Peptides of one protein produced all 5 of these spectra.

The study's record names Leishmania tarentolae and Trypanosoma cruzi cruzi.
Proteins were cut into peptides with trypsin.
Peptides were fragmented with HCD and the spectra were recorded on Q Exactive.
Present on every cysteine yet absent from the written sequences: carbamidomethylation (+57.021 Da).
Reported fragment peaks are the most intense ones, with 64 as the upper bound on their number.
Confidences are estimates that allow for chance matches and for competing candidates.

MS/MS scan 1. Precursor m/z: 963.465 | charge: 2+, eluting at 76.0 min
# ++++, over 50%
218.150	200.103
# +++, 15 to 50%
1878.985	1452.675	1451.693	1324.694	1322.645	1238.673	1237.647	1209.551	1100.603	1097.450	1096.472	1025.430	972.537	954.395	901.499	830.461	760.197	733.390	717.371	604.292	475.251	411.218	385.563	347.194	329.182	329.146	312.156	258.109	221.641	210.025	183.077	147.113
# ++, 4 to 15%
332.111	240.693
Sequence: AQESDASHQAALLEQEAK (near certain)
What each peak is: 147.113 = y1; 218.150 = y2; 347.194 = y3; 475.251 = y4; 604.292 = y5; 717.371 = y6; 830.461 = y7; 901.499 = y8; 972.537 = y9; 1100.603 = y10; 1237.647 = y11; 1324.694 = y12; 200.103 = b2; 329.146 = b3; 954.395 = b9; 1025.430 = b10; 1096.472 = b11; 1209.551 = b12; 1322.645 = b13; 1451.693 = b14; 329.182 = y3-H2O; 183.077 = b2-NH3; 258.109 = QE internal; 332.111 = ESD internal

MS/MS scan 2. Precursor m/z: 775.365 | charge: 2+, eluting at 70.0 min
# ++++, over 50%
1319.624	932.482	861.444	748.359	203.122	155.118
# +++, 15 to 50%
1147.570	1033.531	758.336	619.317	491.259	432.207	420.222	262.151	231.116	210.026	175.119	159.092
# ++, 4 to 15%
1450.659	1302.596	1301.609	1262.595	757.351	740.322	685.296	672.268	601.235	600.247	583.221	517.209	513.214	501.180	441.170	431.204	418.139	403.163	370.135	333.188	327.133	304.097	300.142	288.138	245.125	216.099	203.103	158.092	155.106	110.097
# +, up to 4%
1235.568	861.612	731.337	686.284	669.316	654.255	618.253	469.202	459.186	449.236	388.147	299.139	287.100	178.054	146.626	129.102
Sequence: VMGDNTALEQASASR (near certain)
What each peak is: 175.119 = y1; 262.151 = y2; 333.188 = y3; 420.222 = y4; 491.259 = y5; 619.317 = y6; 748.359 = y7; 861.444 = y8; 932.482 = y9; 1033.531 = y10; 1147.570 = y11; 1262.595 = y12; 1319.624 = y13; 1450.659 = y14; 231.116 = b2; 288.138 = b3; 403.163 = b4; 517.209 = b5; 618.253 = b6; 158.092 = y1-NH3; 245.125 = y2-NH3; 731.337 = y7-NH3; 1301.609 = y13-H2O; 1302.596 = y13-NH3; 600.247 = b6-H2O; 601.235 = b6-NH3; 672.268 = b7-NH3; 203.122 = a2; 216.099 = NT internal; 287.100 = GDN internal; 304.097 = MGD internal; 388.147 = GDNT internal; 418.139 = MGDN internal

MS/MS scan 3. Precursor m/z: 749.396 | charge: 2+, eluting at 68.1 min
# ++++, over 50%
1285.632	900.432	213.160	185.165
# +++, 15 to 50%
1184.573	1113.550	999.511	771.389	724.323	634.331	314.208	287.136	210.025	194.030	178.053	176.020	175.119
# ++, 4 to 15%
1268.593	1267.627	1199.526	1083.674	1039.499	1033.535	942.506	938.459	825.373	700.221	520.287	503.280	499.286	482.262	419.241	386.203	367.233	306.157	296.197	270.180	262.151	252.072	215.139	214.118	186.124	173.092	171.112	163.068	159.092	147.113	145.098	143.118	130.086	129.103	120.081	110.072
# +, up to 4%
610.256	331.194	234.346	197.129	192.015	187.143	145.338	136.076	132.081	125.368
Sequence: VITANVEHNTLMR (near certain)
What each peak is: 175.119 = y1; 306.157 = y2; 419.241 = y3; 520.287 = y4; 634.331 = y5; 771.389 = y6; 386.203 = y6++; 900.432 = y7; 999.511 = y8; 1113.550 = y9; 1184.573 = y10; 1285.632 = y11; 213.160 = b2; 314.208 = b3; 499.286 = b5; 1267.627 = y11-H2O; 1268.593 = y11-NH3; 296.197 = b3-H2O; 367.233 = b4-H2O; 482.262 = b5-NH3; 185.165 = a2; 145.098 = TA-CO internal; 173.092 = TA internal; 186.124 = NV-CO internal; 187.143 = IT-CO internal; 197.129 = IT-H2O internal; 214.118 = NV internal; 215.139 = IT internal; 287.136 = TAN internal; 110.072 = imm H
Probable co-eluting peptide: AVECTITPYSDSR, 2+, precursor 749.85. Ions: 171.112 = b2; 262.151 = y2; 724.323 = y6; 825.373 = y7; 938.459 = y8; 1039.499 = y9; 1199.526 = y10

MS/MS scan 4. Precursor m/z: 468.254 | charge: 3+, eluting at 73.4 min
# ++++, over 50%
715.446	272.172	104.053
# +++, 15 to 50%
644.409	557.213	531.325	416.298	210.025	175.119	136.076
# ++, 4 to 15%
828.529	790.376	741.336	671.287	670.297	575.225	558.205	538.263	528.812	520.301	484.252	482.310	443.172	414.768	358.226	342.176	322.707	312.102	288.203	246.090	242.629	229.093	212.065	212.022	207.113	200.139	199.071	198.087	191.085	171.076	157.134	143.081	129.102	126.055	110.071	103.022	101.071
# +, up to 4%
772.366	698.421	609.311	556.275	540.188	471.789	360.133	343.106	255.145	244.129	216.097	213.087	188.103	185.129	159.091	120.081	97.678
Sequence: QSMNNLAIDKIR (near certain)
What each peak is: 175.119 = y1; 288.203 = y2; 416.298 = y3; 531.325 = y4; 644.409 = y5; 322.707 = y5++; 715.446 = y6; 358.226 = y6++; 828.529 = y7; 414.768 = y7++; 471.789 = y8++; 528.812 = y9++; 216.097 = b2; 575.225 = b5; 200.139 = y3-NH3++; 698.421 = y6-NH3; 520.301 = y9-NH3++; 198.087 = b2-H2O; 199.071 = b2-NH3; 443.172 = b4-H2O; 557.213 = b5-H2O; 670.297 = b6-H2O; 671.287 = b6-NH3; 741.336 = b7-H2O; 101.071 = a1; 188.103 = a2; 157.134 = LA-CO internal; 185.129 = LA internal; 229.093 = NN internal; 244.129 = DK internal; 246.090 = MN internal; 342.176 = NNL internal; 360.133 = MNN internal; 104.053 = imm M

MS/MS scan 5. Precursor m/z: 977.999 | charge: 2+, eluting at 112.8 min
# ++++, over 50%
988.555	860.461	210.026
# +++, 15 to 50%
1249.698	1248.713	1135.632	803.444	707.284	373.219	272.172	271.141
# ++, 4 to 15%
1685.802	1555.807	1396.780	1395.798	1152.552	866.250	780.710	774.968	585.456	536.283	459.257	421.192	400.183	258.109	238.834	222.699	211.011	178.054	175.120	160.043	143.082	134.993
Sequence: AAQECFLFKGPGLYTPR (near certain)
What each peak is: 175.120 = y1; 272.172 = y2; 373.219 = y3; 536.283 = y4; 803.444 = y7; 860.461 = y8; 988.555 = y9; 1135.632 = y10; 1248.713 = y11; 1395.798 = y12; 1555.807 = y13; 143.082 = b2; 271.141 = b3; 400.183 = b4; 707.284 = b6; 1152.552 = b10; 258.109 = QE internal; 421.192 = CFL internal

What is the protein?
Major vault protein-like protein (LtaPh_2102200, A0A640KGN1, Leishmania tarentolae).

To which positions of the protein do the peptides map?
AAQECFLFKGPGLYTPR (164-180), VITANVEHNTLMR (551-563), AQESDASHQAALLEQEAK (758-775), VMGDNTALEQASASR (799-813), QSMNNLAIDKIR (864-875).

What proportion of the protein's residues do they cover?
A total of 75 of 958 residues (8%).